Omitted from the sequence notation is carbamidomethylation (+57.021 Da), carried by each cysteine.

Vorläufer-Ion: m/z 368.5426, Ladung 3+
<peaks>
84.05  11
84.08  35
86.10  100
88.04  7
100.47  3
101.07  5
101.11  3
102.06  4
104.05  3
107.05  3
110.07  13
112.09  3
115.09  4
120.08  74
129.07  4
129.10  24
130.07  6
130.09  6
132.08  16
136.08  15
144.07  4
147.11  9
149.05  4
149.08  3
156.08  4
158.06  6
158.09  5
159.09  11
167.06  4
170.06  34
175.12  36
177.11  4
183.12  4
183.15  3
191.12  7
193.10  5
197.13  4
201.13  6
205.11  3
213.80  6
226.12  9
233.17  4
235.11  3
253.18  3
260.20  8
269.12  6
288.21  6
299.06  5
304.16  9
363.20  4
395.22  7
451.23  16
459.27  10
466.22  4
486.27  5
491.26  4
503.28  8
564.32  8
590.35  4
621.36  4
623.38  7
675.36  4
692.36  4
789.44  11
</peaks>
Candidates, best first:
1. WKPQLFER: 99%
Chemical formula: C53H78N14O12; Monoisotopic mass: 1102.5924 Da; Share of listed intensity explained: 56%; Bonds covered: 7 of 7; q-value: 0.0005; From protein: Large ribosomal subunit protein bL28m (MRPL28, Q13084); Protein's organism: Homo sapiens; Observed mass: 1102.606 Da; Cleavage: one end was not made by the enzyme
Peak annotations: {"y1+": 175.12, "y2+": 304.16, "y3+": 451.23, "y3++": 226.12, "y4+": 564.32, "y5+": 692.36, "y6+": 789.44, "y6++": 395.22, "y7++": 459.27, "b2++": 158.09, "y5-NH3+": 675.36, "immonium E-H2O": 84.05, "immonium K-NH3": 84.08, "immonium L/I": 86.10, "immonium Q": 101.07, "immonium K": 101.11, "immonium E": 102.06, "immonium R-NH3": 112.09, "immonium F": 120.08, "immonium W": 159.09}

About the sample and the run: The sample was taken from Homo sapiens. Sample details: strain: HK-2; material: cells. Protease for the digest: trypsin. Mass spectrometer: Q Exactive. Fragmentation method: HCD.